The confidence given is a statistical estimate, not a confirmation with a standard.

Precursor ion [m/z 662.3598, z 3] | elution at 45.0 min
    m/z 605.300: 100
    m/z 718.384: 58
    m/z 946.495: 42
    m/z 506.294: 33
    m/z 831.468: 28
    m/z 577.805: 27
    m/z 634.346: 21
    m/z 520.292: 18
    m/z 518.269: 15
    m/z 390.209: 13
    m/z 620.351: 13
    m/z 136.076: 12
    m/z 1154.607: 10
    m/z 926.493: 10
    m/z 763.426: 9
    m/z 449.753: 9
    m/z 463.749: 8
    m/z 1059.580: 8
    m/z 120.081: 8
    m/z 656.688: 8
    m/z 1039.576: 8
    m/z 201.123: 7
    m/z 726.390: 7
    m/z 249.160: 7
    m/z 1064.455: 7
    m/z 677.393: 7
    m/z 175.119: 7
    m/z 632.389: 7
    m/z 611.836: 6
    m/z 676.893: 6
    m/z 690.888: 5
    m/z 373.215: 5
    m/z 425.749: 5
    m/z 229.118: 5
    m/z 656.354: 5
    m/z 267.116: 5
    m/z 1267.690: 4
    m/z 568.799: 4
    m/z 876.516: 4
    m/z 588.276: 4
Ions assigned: 605.300 = y5, 718.384 = y6, 946.495 = y8, 831.468 = y7, 577.805 = b9++, 634.346 = b10++, 520.292 = b8++, 518.269 = y4, 390.209 = y3, 136.076 = immonium Y, 1154.607 = b9, 926.493 = b7, 763.426 = b6, 463.749 = b7++, 1059.580 = y9, 120.081 = immonium F, 656.688 = precursor-NH3+++, 1039.576 = b8, 201.123 = int(LS), 175.119 = y1, 632.389 = b5, 690.888 = b11++, 373.215 = b6-H2O++, 229.118 = int(LD), 656.354 = precursor-H2O+++, 1267.690 = b10, 568.799 = b9-H2O++, 588.276 = y5-NH3
Plausible peptides:
1. FLRSKMYLDLLSQSQR [near certain, 99%]
PTMs: none | Molecular formula: C88H145N25O25S | Precursor mass error: +0.6 ppm

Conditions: This sample is of Homo sapiens origin. Peptides were generated by digestion with trypsin. For these spectra the fragmentation method was HCD.